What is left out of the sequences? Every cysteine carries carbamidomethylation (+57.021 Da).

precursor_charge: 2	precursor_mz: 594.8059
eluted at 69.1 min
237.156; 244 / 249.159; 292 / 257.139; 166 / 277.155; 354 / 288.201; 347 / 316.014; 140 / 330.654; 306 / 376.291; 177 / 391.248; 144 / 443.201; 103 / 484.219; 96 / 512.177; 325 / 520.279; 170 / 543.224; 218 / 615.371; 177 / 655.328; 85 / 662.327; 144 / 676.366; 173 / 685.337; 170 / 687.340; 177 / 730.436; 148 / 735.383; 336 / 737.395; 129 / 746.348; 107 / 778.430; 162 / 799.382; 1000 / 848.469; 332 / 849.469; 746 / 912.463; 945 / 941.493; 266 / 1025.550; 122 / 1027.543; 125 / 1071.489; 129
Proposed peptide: YLLNM(+15.99)SYLR (confident)
Cleavages seen: 5 of 8 | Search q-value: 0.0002 | Species: Flavobacterium johnsoniae | Precursor neutral mass: 1187.597 Da | Order not shown by the fragments: M5-Y7, L8-R9
Fragment matches: 799.382 -> y6; 912.463 -> y7; 277.155 -> b2; 288.201 -> y2; 735.383 -> y6-CH4SO; 848.469 -> y7-CH4SO; 249.159 -> a2; 685.337 -> y5; 1025.550 -> y8

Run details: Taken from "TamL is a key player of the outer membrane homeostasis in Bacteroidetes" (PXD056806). The sample comes from Flavobacterium johnsoniae. Recorded for this sample: medium: CYE medium. The protease used was trypsin. Data were collected on timsTOF Pro.